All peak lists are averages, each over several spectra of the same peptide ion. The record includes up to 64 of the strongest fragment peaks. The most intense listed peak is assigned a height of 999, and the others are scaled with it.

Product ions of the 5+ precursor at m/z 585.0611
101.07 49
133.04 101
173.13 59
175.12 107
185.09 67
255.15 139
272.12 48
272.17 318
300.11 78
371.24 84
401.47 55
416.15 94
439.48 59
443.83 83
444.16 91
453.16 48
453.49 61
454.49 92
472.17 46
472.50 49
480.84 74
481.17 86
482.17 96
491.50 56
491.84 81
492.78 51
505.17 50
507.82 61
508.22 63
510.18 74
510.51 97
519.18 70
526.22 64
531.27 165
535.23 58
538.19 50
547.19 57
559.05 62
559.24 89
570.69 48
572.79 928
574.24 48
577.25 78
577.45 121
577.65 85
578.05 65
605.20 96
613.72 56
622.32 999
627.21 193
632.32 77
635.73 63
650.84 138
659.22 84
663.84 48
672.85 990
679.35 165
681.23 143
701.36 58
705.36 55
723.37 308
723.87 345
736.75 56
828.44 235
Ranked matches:
* [Acetyl]-DPC[Carbamidomethyl]C[Carbamidomethyl]C[Carbamidomethyl]RPVTC[Carbamidomethyl]QTTVC[Carbamidomethyl]RPVTC[Carbamidomethyl]VPR: almost certain
Chemical formula: C115H193N39O38S6 | Explained intensity: 57% | Backbone bonds with an ion: 11 of 22 | Order not fixed by the main ion series: D1-Q11, P17-V18
Fragment ions:
101.07 49 imm Q
133.04 101 imm C(cam)
173.13 59 unknown
175.12 107 y1
185.09 67 unknown
255.15 139 y2-NH3
272.12 48 unknown
272.17 318 y2
300.11 78 unknown
371.24 84 y3
401.47 55 unknown
416.15 94 unknown
439.48 59 unknown
443.83 83 unknown
444.16 91 unknown
453.16 48 unknown
453.49 61 unknown
454.49 92 unknown
472.17 46 unknown
472.50 49 unknown
480.84 74 unknown
481.17 86 unknown
482.17 96 unknown
491.50 56 unknown
491.84 81 unknown
492.78 51 y8 2+
505.17 50 unknown
507.82 61 unknown
508.22 63 unknown
510.18 74 unknown
510.51 97 unknown
519.18 70 unknown
526.22 64 unknown
531.27 165 y4
535.23 58 unknown
538.19 50 unknown
547.19 57 unknown
559.05 62 unknown
559.24 89 unknown
570.69 48 unknown
572.79 928 y9 2+
574.24 48 unknown
577.25 78 unknown
577.45 121 unknown
577.65 85 unknown
578.05 65 unknown
605.20 96 unknown
613.72 56 unknown
622.32 999 y10 2+
627.21 193 unknown
632.32 77 y5
635.73 63 unknown
650.84 138 unknown
659.22 84 unknown
663.84 48 y11-H2O 2+
672.85 990 y11 2+
679.35 165 unknown
681.23 143 unknown
701.36 58 unknown
705.36 55 unknown
723.37 308 y12 2+
723.87 345 y12 2+ iso1
736.75 56 unknown
828.44 235 y7

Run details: Species of origin: Homo sapiens. Note that fragmentation was by HCD.